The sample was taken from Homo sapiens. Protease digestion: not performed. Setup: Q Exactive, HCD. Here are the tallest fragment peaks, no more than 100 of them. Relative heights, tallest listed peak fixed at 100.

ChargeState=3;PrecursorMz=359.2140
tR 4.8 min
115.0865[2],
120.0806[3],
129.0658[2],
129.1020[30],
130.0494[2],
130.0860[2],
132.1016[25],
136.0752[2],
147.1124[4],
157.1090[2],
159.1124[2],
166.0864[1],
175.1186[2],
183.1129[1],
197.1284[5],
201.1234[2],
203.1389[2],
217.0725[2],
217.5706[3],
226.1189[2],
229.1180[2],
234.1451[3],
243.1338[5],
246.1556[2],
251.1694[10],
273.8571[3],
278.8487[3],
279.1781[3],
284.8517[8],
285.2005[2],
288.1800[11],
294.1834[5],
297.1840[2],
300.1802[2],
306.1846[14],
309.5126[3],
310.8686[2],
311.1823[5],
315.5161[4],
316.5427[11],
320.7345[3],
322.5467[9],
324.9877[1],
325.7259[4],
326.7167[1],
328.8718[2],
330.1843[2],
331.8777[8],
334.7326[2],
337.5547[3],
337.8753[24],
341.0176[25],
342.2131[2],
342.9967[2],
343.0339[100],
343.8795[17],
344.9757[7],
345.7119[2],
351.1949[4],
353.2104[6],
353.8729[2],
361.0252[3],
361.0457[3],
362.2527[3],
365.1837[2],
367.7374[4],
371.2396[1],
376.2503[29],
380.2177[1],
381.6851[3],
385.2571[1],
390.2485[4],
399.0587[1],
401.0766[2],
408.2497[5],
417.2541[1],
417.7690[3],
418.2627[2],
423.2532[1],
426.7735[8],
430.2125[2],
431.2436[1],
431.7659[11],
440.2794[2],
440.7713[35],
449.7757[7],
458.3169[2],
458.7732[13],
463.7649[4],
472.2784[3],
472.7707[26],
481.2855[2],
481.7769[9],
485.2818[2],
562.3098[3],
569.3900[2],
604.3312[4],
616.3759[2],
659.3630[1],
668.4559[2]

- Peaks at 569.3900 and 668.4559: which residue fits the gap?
  That is a gap of 99.0659, so it matches valine (V) (residue mass 99.0684).

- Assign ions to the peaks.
  129.1020	a2
132.1016	y1
243.1338	y2-H2O
285.2005	b5++
325.7259	b6-H2O++
334.7326	b6++
353.2104	precursor-H2O+++
408.2497	b7++
463.7649	b8-H2O++
472.7707	b8++
569.3900	b5
668.4559	b6

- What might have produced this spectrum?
  GVRKKVM(ox)EL
ID confidence: 90%

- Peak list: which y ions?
  y1.

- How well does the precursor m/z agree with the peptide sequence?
  m/z (calc) = 359.2146; error = -1.7 ppm.